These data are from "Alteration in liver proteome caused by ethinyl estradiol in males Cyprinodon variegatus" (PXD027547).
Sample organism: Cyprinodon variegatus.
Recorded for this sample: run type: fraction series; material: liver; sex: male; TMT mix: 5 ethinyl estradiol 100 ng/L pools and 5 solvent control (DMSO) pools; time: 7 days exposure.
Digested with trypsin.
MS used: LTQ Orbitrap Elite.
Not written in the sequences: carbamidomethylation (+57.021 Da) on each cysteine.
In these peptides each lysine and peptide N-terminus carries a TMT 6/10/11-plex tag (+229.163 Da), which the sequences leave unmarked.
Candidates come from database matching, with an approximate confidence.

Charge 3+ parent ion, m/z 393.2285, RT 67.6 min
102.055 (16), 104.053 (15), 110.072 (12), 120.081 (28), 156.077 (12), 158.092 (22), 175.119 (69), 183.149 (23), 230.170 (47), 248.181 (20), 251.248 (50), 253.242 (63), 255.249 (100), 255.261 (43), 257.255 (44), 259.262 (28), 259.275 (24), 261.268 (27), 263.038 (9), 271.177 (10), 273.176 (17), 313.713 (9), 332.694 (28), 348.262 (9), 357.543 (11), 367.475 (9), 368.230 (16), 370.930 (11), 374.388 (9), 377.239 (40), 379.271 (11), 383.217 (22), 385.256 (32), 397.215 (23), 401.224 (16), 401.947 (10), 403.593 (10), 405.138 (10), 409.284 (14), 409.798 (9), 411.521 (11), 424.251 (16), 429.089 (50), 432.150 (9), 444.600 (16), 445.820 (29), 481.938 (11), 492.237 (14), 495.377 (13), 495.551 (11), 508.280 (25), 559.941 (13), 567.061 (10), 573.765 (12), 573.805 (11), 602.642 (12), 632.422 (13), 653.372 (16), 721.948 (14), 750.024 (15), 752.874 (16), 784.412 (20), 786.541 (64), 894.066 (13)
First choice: FMREPIR
Assignment confidence: 0.90
Next best: -
Mods: only the fixed ones; Molecular formula: C50[13C]4H89N14[15N]O12S; Calculated monoisotopic mass: 1176.6640 Da; Mass error: -0.3 ppm; Matched intensity: 30%; Observed mass: 1176.664 Da
Marked peaks:
102.055 16 imm(E)
104.053 15 imm(M)
110.072 12 ?
120.081 28 imm(F)
156.077 12 ?
158.092 22 y1-NH3
175.119 69 y1
183.149 23 ?
230.170 47 intact tag
248.181 20 ?
251.248 50 ?
253.242 63 ?
255.249 100 ?
255.261 43 ?
257.255 44 ?
259.262 28 ?
259.275 24 ?
261.268 27 ?
263.038 9 ?
271.177 10 y2-NH3
273.176 17 ?
313.713 9 ?
332.694 28 b3^2+
348.262 9 ?
357.543 11 ?
367.475 9 ?
368.230 16 y3-NH3
370.930 11 ?
374.388 9 ?
377.239 40 b1
379.271 11 ?
383.217 22 ?
385.256 32 y3
397.215 23 b4^2+
401.224 16 y6^2+
401.947 10 ?
403.593 10 ?
405.138 10 ?
409.284 14 ?
409.798 9 ?
411.521 11 ?
424.251 16 ?
429.089 50 ?
432.150 9 ?
444.600 16 ?
445.820 29 ?
481.938 11 ?
492.237 14 ?
495.377 13 ?
495.551 11 ?
508.280 25 b2
559.941 13 ?
567.061 10 ?
573.765 12 ?
573.805 11 ?
602.642 12 ?
632.422 13 ?
653.372 16 y5-NH3
721.948 14 ?
750.024 15 ?
752.874 16 ?
784.412 20 y6-NH3
786.541 64 ?
894.066 13 ?